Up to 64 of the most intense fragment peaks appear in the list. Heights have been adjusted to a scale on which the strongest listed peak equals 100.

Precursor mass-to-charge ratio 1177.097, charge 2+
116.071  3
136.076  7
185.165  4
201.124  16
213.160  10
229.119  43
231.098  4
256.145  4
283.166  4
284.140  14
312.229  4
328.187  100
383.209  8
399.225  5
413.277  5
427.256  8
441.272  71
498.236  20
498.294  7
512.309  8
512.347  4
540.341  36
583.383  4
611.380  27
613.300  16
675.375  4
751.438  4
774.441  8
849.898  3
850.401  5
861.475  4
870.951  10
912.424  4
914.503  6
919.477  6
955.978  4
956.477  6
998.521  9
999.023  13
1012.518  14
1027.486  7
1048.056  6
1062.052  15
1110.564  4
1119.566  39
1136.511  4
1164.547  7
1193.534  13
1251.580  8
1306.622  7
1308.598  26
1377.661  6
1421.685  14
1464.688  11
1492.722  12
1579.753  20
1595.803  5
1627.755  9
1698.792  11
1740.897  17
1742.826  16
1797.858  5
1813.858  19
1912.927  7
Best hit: DIVLVAYSALGSHREEPWVDP (almost certain, 98%)
Mods: none
Calculated monoisotopic mass: 2352.1750 Da
Matched intensity: 80%
Backbone bonds with an ion: 17 of 20
Measured neutral mass: 2352.179 Da
Order not shown by the fragments: D1-I2, R14-E16
Fragment assignments: y1 (116.071), imm. Y (136.076), int IV-CO (185.165), a2 (201.124), int IV (213.160), b2 (229.119), y2 (231.098), int PW-CO (256.145), int PW (284.140), int VLV (312.229), b3 (328.187), int PWV (383.209), a4 (413.277), b4 (441.272), y4-H2O (498.236), a5 (512.347), b5 (540.341), a6 (583.383), b6 (611.380), y5 (613.300), b7 (774.441), b8 (861.475), b16(2+) (870.951), b9-H2O (914.503), b17(2+) (919.477), b18(2+) (1012.518), y8 (1027.486), b19(2+) (1062.052), b20-H2O(2+) (1110.564), b20(2+) (1119.566), y9 (1164.547), y10 (1251.580), y11 (1308.598), y12 (1421.685), y13 (1492.722), y14 (1579.753), b16 (1740.897), y15 (1742.826), y16 (1813.858), y17 (1912.927)

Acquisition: The sample was taken from Homo sapiens. The data were collected using HCD fragmentation.